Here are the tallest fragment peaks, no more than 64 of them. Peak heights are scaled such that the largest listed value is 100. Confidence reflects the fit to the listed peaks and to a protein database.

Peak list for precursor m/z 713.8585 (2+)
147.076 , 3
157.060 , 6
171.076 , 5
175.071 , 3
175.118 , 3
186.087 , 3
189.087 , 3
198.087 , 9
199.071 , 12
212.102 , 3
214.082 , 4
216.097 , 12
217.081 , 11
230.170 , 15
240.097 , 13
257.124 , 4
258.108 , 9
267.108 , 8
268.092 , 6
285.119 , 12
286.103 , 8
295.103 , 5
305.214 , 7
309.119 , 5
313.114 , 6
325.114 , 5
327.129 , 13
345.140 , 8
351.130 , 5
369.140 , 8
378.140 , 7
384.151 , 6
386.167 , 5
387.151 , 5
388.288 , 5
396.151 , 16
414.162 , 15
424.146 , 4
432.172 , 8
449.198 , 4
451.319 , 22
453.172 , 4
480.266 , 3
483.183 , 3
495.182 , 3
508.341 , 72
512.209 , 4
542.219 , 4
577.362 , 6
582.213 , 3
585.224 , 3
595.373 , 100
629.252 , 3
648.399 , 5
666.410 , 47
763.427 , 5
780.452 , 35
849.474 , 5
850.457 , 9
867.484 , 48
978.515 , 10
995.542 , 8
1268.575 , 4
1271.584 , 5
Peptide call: AGSSEQSNASGK[+304.2071]
P(correct): 0.99
Formula: C50[13C]7H96N16[15N]2O24
Calculated mass: 1425.7020 Da
Precursor mass error: +0.3 ppm
Backbone bonds with an ion: 8 of 11
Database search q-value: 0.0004
Protein: Ribosome quality control complex subunit TCF25 (Tcf25, Q8R3L2)
Order taken from the database: A1-S3, S4-E5
Marked peaks: internal-SS-CO (147.076) | internal-SS-H2O (157.060) | internal-SS (175.071) | internal-NA (186.087) | internal-SE-CO (189.087) | b(3)-H2O (198.087) | internal-SE-H2O (199.071) | b(3) (216.097) | internal-SE (217.081) | internal-EQ-H2O (240.097) | internal-EQ (258.108) | b(4)-H2O (285.119) | cleaved tag (305.214) | internal-SEQ-H2O (327.129) | internal-SEQ (345.140) | b(5)-H2O (414.162) | b(5) (432.172) | y(1) (451.319) | y(2) (508.341) | b(6)-H2O (542.219) | y(3)-H2O (577.362) | y(3) (595.373) | b(7)-H2O (629.252) | y(4)-H2O (648.399) | y(4) (666.410) | y(5)-NH3 (763.427) | y(5) (780.452) | y(6)-H2O (849.474) | y(6)-NH3 (850.457) | y(6) (867.484) | y(7)-NH3 (978.515) | y(7) (995.542)

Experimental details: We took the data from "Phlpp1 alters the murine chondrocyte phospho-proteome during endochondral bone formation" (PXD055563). Organism: Mus musculus. The sample: material: chondrocytes; extract: total protein (unenriched); fraction: 09. Enzymatic digestion was performed using trypsin. Analysis was carried out on Orbitrap Fusion Lumos.